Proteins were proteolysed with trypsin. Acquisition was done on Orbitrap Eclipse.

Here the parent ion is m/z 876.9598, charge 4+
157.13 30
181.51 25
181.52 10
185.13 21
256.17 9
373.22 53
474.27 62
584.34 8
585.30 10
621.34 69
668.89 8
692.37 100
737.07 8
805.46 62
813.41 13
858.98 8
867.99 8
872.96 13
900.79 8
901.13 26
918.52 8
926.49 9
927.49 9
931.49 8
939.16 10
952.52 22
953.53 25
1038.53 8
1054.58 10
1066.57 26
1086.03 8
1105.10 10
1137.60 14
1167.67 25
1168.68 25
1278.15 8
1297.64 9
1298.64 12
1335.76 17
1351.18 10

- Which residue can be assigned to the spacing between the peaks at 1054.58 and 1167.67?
  The gap amounts to 113.09; the matching residue is leucine or isoleucine (L/I) at residue mass 113.08.

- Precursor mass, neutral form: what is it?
  It is 3503.810 Da, since (m/z − 1.00728) × 4 gives that value.

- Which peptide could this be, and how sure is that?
  AIASNQVEIKLPAPSTITTGNTC[Carbamidomethyl]ANFLAFTPTR
Confidence: secure, 99%

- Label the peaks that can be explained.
  373.22 y3; 474.27 y4; 621.34 y5; 692.37 y6; 805.46 y7; 952.52 y8; 1066.57 y9; 1137.60 y10; 1297.64 y11; 185.13 b2; 256.17 b3; 585.30 b6; 813.41 b8; 926.49 b9; 1054.58 b10; 1167.67 b11; 584.34 b11^2; 1335.76 b13; 858.98 b17-NH3^2; 157.13 a2; 927.49 b9 isotope; 953.53 y8 isotope; 1168.68 b11 isotope; 1298.64 y11 isotope

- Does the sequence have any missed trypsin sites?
  Yes; the enzyme missed 1, after K10.

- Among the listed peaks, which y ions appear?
  y3, y4, y5, y6, y7, y8, y9, y10 and y11.

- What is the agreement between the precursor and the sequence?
  The deviation from the calculated m/z of 876.9593 is +0.5 ppm.